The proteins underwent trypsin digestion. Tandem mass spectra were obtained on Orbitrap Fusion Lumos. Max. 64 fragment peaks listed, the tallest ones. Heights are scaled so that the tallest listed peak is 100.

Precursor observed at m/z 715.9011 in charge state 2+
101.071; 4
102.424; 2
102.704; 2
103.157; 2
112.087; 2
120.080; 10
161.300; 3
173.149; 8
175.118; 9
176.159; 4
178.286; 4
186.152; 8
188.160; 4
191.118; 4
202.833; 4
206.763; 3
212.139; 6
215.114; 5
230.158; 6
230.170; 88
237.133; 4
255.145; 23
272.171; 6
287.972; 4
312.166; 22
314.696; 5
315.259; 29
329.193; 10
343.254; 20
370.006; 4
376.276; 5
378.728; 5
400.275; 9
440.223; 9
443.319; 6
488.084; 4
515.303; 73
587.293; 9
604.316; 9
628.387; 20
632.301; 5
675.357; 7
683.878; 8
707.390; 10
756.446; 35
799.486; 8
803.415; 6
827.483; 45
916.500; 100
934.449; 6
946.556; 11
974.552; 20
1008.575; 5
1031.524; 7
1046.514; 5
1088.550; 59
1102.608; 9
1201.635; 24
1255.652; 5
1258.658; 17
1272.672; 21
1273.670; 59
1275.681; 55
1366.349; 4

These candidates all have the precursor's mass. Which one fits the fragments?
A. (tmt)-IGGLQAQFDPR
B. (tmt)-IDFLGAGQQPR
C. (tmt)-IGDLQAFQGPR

Answer: C, (tmt)-IGDLQAFQGPR. b and y ions that find a matching peak: 6 for A, 4 for B and 17 for C.

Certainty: 0.99
Interpreted peaks:
916.500	y8
230.170	whole tag
515.303	b3
1088.550	y10
827.483	b6
756.446	b5
315.259	a1
255.145	y2-NH3
312.166	y3-NH3
974.552	b7
343.254	b1
628.387	b4
946.556	a7
707.390	p-NH3 2+
329.193	y3
120.080	imm F
587.293	y5-NH3
440.223	y4-NH3
1102.608	b8
400.275	b2
604.316	y5
175.118	y1
799.486	a6
1031.524	y9
675.357	y6
803.415	y7
272.171	y2
101.071	imm Q
112.087	imm R-NH3